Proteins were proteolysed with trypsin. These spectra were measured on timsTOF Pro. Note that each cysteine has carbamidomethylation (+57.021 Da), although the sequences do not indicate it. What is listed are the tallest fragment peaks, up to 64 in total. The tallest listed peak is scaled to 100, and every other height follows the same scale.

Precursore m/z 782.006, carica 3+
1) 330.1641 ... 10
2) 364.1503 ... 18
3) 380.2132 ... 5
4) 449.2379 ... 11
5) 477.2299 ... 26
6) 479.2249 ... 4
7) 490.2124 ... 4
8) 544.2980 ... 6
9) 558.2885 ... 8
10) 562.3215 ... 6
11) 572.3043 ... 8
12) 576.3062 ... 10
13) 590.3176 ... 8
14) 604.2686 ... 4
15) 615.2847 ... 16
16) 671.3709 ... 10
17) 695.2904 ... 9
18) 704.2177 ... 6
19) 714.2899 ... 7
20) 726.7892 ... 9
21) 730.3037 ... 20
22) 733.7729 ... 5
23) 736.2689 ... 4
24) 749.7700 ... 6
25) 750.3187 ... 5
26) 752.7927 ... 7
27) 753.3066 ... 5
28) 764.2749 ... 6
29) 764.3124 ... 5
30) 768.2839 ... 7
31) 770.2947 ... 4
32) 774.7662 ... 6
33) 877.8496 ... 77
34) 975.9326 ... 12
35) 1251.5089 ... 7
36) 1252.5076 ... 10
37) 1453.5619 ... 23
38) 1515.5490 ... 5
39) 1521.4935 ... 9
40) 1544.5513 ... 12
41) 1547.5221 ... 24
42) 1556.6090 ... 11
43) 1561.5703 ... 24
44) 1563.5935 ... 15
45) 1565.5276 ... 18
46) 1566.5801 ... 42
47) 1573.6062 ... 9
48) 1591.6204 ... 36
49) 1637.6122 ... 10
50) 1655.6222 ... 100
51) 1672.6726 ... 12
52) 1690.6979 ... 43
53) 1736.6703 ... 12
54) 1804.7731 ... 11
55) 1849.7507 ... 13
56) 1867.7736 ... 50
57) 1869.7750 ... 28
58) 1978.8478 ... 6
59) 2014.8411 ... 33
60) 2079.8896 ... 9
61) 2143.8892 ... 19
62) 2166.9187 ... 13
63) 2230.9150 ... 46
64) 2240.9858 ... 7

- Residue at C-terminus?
  Arginine (R)

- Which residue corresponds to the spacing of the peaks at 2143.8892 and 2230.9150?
  The observed gap, 87.0258, agrees with the residue mass of serine (S), 87.0320.

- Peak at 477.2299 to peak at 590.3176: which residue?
  The distance between the peaks is 113.0877, which fits the residue mass of leucine or isoleucine (L/I), 113.0841.

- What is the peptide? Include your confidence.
  ISEFLVSDSDM[+15.9949]NM[+15.9949]LDHSSER (99%)

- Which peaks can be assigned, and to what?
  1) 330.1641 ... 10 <b3>
2) 364.1503 ... 18 <internal SEF>
3) 380.2132 ... 5 <?>
4) 449.2379 ... 11 <a4>
5) 477.2299 ... 26 <b4>
6) 479.2249 ... 4 <?>
7) 490.2124 ... 4 <?>
8) 544.2980 ... 6 <?>
9) 558.2885 ... 8 <?>
10) 562.3215 ... 6 <a5>
11) 572.3043 ... 8 <b5-18>
12) 576.3062 ... 10 <?>
13) 590.3176 ... 8 <b5>
14) 604.2686 ... 4 <?>
15) 615.2847 ... 16 <y5>
16) 671.3709 ... 10 <b6-18>
17) 695.2904 ... 9 <?>
18) 704.2177 ... 6 <?>
19) 714.2899 ... 7 <?>
20) 726.7892 ... 9 <?>
21) 730.3037 ... 20 <y6>
22) 733.7729 ... 5 <?>
23) 736.2689 ... 4 <?>
24) 749.7700 ... 6 <?>
25) 750.3187 ... 5 <?>
26) 752.7927 ... 7 <?>
27) 753.3066 ... 5 <?>
28) 764.2749 ... 6 <?>
29) 764.3124 ... 5 <?>
30) 768.2839 ... 7 <?>
31) 770.2947 ... 4 <?>
32) 774.7662 ... 6 <?>
33) 877.8496 ... 77 <y15^2+>
34) 975.9326 ... 12 <?>
35) 1251.5089 ... 7 <y10>
36) 1252.5076 ... 10 <y10 isotope>
37) 1453.5619 ... 23 <y12>
38) 1515.5490 ... 5 <?>
39) 1521.4935 ... 9 <?>
40) 1544.5513 ... 12 <?>
41) 1547.5221 ... 24 <?>
42) 1556.6090 ... 11 <?>
43) 1561.5703 ... 24 <?>
44) 1563.5935 ... 15 <?>
45) 1565.5276 ... 18 <?>
46) 1566.5801 ... 42 <?>
47) 1573.6062 ... 9 <?>
48) 1591.6204 ... 36 <y14-64>
49) 1637.6122 ... 10 <y14-18>
50) 1655.6222 ... 100 <y14>
51) 1672.6726 ... 12 <?>
52) 1690.6979 ... 43 <y15-64>
53) 1736.6703 ... 12 <y15-18>
54) 1804.7731 ... 11 <?>
55) 1849.7507 ... 13 <b16-17>
56) 1867.7736 ... 50 <y16>
57) 1869.7750 ... 28 <?>
58) 1978.8478 ... 6 <?>
59) 2014.8411 ... 33 <y17>
60) 2079.8896 ... 9 <y18-64>
61) 2143.8892 ... 19 <y18>
62) 2166.9187 ... 13 <y19-64>
63) 2230.9150 ... 46 <y19>
64) 2240.9858 ... 7 <?>